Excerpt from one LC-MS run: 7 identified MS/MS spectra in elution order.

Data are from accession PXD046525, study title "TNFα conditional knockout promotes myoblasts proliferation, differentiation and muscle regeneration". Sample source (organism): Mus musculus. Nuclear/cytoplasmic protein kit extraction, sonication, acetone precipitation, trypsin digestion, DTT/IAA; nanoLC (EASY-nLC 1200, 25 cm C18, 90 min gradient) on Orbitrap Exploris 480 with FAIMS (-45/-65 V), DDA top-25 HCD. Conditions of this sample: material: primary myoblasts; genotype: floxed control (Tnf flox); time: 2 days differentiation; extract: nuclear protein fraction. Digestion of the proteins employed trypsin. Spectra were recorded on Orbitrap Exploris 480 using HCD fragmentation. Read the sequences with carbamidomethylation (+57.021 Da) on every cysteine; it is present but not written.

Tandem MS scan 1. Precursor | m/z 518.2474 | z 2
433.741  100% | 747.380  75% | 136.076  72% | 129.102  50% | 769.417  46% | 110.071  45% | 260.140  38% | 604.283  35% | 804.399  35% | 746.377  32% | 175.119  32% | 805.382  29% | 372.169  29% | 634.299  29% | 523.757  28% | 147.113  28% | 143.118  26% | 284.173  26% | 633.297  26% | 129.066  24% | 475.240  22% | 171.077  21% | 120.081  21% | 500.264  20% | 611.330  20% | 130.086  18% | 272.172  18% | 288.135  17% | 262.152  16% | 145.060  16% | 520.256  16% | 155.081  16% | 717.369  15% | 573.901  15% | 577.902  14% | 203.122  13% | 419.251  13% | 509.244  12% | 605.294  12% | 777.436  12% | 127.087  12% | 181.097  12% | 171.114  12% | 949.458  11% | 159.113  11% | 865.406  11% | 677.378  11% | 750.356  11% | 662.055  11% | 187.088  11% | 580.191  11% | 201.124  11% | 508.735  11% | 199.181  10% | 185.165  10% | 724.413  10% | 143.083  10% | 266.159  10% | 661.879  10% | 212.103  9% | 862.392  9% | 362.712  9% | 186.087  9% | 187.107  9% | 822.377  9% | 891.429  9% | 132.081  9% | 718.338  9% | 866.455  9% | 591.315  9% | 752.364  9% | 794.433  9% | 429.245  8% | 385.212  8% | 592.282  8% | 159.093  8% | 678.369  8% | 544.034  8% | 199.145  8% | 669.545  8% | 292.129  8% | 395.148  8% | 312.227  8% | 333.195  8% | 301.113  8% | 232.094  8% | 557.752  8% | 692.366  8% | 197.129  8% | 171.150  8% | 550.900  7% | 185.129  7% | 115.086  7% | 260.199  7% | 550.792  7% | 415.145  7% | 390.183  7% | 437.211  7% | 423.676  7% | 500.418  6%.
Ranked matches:
1) SGSSLEWNR (prob. 90%)
Ions assigned: 604.283: y4, 804.399: y6, 175.119: y1, 475.240: y3, 145.060: b2, 717.369: y5, 509.244: precursor-H2O++, 891.429: y7, 159.093: immonium W, 301.113: b4-H2O, 232.094: b3, 437.211: y7-H2O++

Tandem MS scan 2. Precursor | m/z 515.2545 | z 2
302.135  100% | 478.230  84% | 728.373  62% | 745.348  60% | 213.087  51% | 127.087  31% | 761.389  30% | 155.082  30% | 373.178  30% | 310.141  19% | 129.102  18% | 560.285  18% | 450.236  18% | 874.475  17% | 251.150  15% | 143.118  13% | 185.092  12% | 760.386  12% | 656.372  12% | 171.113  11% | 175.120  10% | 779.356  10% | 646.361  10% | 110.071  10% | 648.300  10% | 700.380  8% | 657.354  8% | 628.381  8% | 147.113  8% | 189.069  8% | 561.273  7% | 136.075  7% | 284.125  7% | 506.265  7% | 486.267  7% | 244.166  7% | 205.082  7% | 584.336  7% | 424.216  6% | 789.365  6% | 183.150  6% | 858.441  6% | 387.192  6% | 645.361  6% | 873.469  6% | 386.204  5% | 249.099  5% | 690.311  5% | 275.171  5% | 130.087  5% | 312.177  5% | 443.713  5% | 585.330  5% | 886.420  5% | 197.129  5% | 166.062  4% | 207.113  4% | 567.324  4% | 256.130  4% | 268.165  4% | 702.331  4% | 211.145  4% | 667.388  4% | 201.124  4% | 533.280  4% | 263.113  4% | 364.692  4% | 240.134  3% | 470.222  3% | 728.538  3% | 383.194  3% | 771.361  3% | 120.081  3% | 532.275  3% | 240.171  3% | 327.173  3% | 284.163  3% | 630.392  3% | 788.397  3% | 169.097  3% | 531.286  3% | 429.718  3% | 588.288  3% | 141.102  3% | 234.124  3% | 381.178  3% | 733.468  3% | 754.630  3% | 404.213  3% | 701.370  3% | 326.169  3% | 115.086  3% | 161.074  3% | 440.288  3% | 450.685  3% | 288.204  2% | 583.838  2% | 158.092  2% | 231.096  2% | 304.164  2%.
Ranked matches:
1) LHPPDPAPDA (prob. 99%)
Ions assigned: 302.135: y3, 478.230: internal-PPDPA, 728.373: b7, 373.178: y4, 310.141: internal-PPD, 560.285: b5, 251.150: b2, 779.356: y8, 110.071: immonium H, 700.380: a7, 284.125: y3-H2O, 205.082: y2, 364.692: b7++, 470.222: y5, 381.178: internal-PDPA, 404.213: b8-H2O++
Likely co-fragmented peptide: GPLDLQEQK, charge 2, m/z 514.28; its peaks: 147.113: y1, 155.082: b2, 268.165: b3, 275.171: y2, 383.194: b4, 532.275: y4, 645.361: y5, 760.386: y6, 873.469: y7

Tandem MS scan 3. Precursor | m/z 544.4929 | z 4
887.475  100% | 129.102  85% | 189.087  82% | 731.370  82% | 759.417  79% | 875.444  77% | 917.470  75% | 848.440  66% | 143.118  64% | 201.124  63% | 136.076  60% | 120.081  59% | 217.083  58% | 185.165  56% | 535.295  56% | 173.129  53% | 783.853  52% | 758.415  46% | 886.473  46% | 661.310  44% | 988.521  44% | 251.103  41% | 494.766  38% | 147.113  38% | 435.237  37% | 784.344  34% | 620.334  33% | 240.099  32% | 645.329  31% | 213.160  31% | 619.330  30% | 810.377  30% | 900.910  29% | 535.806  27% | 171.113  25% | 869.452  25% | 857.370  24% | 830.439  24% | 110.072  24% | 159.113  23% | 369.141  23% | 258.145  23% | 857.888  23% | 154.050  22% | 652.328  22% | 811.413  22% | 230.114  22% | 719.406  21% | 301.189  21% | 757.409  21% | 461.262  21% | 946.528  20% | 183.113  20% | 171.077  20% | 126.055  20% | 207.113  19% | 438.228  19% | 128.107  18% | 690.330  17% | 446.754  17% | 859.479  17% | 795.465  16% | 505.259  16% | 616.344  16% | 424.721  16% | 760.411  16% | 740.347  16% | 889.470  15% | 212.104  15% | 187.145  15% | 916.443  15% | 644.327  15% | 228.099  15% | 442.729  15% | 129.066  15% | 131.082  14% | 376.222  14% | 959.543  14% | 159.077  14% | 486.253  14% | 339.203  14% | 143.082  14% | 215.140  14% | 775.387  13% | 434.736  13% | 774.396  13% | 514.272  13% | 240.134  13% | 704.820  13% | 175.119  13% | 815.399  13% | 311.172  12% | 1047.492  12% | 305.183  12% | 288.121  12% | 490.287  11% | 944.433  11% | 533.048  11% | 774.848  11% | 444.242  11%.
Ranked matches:
1) SEASSFSASHHMTYFEASAK (prob. 99%)
Ions assigned: 129.102: y1-H2O, 189.087: a2, 201.124: y2-NH3, 136.076: immonium Y, 120.081: immonium F, 217.083: b2, 783.853: y14++, 661.310: y11++, 147.113: y1, 900.910: y16++, 110.072: immonium H, 652.328: y6, 230.114: internal-ASA, 505.259: y5, 740.347: y13++, 212.104: internal-ASA-H2O, 916.443: y8, 376.222: y4, 704.820: y12++, 815.399: y7, 1047.492: y9, 305.183: y3, 288.121: b3, 944.433: y17++, 774.848: y14-H2O++

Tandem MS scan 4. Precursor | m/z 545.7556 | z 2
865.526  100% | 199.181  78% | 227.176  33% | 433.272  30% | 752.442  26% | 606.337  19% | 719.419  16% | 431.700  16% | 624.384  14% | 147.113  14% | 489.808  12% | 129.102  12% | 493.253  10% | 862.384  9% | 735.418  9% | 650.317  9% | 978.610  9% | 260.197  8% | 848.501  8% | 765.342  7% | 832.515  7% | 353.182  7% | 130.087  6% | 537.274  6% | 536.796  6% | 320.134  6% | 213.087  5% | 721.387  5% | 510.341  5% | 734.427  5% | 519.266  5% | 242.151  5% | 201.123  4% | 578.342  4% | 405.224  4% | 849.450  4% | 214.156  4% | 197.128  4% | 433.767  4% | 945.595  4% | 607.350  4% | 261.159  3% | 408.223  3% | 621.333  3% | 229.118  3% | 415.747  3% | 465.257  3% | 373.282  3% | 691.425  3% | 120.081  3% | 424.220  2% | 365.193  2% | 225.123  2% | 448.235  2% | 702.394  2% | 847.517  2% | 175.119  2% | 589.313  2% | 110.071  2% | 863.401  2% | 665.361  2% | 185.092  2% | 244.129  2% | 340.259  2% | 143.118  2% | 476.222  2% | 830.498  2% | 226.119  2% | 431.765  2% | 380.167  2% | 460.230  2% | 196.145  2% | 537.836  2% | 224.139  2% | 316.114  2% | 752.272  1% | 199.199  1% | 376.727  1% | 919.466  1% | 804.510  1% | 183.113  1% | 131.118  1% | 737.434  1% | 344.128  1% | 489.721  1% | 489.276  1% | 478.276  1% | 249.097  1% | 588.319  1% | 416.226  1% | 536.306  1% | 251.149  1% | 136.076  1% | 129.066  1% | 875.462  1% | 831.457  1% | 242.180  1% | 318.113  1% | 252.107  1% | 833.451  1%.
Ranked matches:
1) LDPDMALCR (prob. 90%)
Ions assigned: 431.700: y7++, 862.384: y7, 650.317: y5, 765.342: y6, 519.266: y4, 201.123: a2, 229.118: b2, 448.235: y3, 175.119: y1
Likely co-fragmented peptide: LILQNHILK, charge 2, m/z 546.35; its peaks: 147.113: y1, 227.176: b2, 260.197: y2, 340.259: b3, 373.282: y3, 510.341: y4, 624.384: y5, 719.419: b6, 752.442: y6, 865.526: y7, 945.595: b8, 978.610: y8

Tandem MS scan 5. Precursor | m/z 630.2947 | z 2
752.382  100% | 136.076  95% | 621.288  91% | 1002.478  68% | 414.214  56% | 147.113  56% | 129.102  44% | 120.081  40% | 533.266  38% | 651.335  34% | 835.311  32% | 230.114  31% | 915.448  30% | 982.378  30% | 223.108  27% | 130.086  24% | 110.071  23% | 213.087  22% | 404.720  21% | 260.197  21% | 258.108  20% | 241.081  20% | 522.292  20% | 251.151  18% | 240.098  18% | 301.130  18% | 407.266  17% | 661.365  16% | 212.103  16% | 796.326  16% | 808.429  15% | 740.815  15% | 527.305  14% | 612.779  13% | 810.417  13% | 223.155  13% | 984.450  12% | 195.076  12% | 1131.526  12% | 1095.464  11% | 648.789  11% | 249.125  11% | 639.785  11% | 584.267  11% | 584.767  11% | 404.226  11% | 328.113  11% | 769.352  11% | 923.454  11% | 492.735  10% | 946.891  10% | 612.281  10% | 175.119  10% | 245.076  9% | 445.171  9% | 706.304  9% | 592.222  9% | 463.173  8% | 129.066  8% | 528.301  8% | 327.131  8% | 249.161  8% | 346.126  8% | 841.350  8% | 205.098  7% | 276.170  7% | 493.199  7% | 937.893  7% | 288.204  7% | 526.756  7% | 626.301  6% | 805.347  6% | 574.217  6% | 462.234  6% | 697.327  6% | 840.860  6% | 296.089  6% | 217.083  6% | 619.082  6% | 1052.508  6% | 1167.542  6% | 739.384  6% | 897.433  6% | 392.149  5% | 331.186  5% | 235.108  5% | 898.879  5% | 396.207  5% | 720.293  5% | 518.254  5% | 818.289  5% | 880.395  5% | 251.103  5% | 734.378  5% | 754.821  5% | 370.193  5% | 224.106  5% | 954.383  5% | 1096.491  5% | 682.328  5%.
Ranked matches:
1) QESYTEDFIK (prob. 99%)
Ions assigned: 752.382: y6, 136.076: immonium Y, 621.288: precursor-H2O++, 1002.478: y8, 147.113: y1, 129.102: y1-H2O, 120.081: immonium F, 651.335: y5, 835.311: b7-H2O, 230.114: a2, 915.448: y7, 982.378: b8-H2O, 223.108: internal-SY-CO, 130.086: y1-NH3, 260.197: y2, 258.108: b2, 241.081: b2-NH3, 522.292: y4, 240.098: b2-H2O, 407.266: y3, 1131.526: y9, 1095.464: b9-H2O, 328.113: b3-NH3, 492.735: y8-H2O++, 245.076: internal-ED, 592.222: b5-NH3, 327.131: b3-H2O, 346.126: internal-TED, 217.083: internal-ES, 897.433: y7-H2O, 251.103: internal-SY, 734.378: y6-H2O

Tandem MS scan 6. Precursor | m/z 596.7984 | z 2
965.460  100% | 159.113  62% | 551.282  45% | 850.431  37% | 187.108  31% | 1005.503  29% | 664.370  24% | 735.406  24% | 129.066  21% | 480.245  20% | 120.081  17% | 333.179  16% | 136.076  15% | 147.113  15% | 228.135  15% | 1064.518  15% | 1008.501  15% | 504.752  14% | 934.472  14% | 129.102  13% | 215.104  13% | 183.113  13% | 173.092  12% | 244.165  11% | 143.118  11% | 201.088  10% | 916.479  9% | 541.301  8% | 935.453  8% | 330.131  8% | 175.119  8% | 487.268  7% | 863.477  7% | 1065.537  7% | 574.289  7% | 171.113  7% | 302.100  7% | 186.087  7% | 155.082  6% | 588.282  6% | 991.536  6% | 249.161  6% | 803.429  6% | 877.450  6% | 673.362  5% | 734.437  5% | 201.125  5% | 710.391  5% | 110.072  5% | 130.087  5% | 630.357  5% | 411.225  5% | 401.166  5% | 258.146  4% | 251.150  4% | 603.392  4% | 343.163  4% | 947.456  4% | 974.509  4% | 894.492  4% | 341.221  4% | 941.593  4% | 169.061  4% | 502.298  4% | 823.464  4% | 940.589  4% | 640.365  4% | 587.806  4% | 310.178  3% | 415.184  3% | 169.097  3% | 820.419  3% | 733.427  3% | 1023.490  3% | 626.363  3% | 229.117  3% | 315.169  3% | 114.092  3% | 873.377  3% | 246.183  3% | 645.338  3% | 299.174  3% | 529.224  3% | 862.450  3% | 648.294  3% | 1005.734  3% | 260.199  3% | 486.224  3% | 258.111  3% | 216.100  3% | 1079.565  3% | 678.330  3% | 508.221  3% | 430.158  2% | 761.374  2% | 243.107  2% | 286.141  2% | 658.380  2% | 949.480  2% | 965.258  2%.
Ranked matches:
1) GAVDDAIAFGEK (prob. 99%)
Ions assigned: 965.460: y9, 551.282: y5, 850.431: y8, 187.108: internal-VD-CO, 664.370: y6, 735.406: y7, 129.066: b2, 480.245: y4, 120.081: immonium F, 333.179: y3, 147.113: y1, 228.135: b3, 1064.518: y10, 129.102: y1-H2O, 215.104: internal-VD, 143.118: internal-AV-CO, 330.131: internal-VDD, 171.113: internal-AV, 302.100: internal-DDA, 588.282: precursor-NH3++, 130.087: y1-NH3, 401.166: internal-AVDD, 258.146: y2-H2O, 343.163: b4, 947.456: y9-H2O, 415.184: internal-DDAI, 315.169: y3-H2O, 529.224: b6, 286.141: internal-AVD

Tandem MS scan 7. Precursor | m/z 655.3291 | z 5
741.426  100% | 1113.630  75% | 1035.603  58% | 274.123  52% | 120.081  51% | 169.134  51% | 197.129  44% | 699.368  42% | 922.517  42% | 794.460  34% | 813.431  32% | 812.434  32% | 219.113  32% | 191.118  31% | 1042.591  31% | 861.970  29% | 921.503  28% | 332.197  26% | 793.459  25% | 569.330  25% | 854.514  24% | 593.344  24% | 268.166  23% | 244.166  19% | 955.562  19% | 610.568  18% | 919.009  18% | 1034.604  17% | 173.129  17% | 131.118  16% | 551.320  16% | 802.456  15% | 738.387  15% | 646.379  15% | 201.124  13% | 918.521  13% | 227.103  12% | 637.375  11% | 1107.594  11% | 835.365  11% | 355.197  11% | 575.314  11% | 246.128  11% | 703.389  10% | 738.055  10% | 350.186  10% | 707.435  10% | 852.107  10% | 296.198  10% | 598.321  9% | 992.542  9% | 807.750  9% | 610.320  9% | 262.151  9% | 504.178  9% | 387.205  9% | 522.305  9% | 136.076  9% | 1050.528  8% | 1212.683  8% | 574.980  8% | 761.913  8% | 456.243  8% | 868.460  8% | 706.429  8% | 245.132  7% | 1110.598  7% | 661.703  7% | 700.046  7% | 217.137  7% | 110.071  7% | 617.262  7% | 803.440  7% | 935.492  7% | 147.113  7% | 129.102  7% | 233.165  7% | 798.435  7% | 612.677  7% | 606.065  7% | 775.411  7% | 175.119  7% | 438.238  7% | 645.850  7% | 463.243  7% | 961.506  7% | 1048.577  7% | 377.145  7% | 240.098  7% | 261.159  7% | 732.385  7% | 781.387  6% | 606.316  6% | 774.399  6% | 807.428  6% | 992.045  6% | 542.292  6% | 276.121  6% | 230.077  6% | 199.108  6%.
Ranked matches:
1) AFLMEQDPENDFLVTSHIHLHVPEGATPK (prob. 99%)
Ions assigned: 120.081: immonium F, 699.368: y7, 812.434: y15++, 219.113: b2, 191.118: a2, 861.970: y16++, 332.197: b3, 244.166: y2, 738.387: y20+++ M+1, 918.521: y17++, 835.365: b7, 575.314: y16+++ M+1, 738.055: y20+++, 350.186: y7++, 992.542: y18++ M+1, 504.178: internal-MEQD, 574.980: y16+++, 761.913: y14++, 456.243: y5-NH3, 661.703: y18+++, 700.046: y19+++, 110.071: immonium H, 935.492: y9, 147.113: y1, 129.102: y1-H2O, 798.435: y8, 612.677: y17+++, 463.243: b4, 1048.577: y10, 377.145: internal-NDF, 992.045: y18++
Likely co-fragmented peptide: LCLQSIAFISR, charge 2, m/z 654.36; its peaks: 175.119: y1, 262.151: y2, 274.123: b2, 387.205: b3, 522.305: y4, 593.344: y5, 706.429: y6, 793.459: y7, 1034.604: y9